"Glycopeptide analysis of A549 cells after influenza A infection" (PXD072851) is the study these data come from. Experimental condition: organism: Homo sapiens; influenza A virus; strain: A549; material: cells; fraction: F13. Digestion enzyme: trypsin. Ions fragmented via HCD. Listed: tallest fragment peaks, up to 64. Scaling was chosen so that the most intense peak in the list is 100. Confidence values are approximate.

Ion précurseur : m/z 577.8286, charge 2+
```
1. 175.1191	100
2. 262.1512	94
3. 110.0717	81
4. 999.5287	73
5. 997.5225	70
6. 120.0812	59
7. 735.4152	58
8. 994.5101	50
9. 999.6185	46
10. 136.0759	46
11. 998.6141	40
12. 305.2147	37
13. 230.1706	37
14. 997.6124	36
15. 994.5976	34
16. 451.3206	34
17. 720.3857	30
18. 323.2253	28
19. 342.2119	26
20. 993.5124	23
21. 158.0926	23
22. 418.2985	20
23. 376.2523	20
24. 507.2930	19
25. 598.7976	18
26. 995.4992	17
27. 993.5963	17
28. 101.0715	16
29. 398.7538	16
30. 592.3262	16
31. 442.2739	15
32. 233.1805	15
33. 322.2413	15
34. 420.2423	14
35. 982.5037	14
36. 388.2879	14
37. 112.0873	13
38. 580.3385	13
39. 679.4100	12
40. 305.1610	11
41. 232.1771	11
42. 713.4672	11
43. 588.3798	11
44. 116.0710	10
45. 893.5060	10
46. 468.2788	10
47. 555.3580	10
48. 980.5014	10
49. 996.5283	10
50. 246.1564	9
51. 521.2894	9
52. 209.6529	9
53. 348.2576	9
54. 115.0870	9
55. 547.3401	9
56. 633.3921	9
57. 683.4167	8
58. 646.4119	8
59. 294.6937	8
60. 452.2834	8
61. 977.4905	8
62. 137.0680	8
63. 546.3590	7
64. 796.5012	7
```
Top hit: (+304.21)-DTAQIFR 90%
Modified residues: a TMTpro tag on the N-terminus
Chemical formula: C45[13C]7H84N12[15N]2O15
Matched intensity: 25%
Bond coverage: 5 of 6
From protein: HLA class I histocompatibility antigen, alpha chain E (HLA-E, P13747)
Organism: Homo sapiens
Order not fixed by the main ion series: I5-F6
Explained peaks:
175.1191 y1
120.0812 Imm-F
735.4152 y6
305.2147 tag ion
720.3857 b4
158.0926 y1-NH3
101.0715 Imm-Q
592.3262 b3
420.2423 b1
112.0873 Imm-R-NH3
305.1610 y2-NH3
521.2894 b2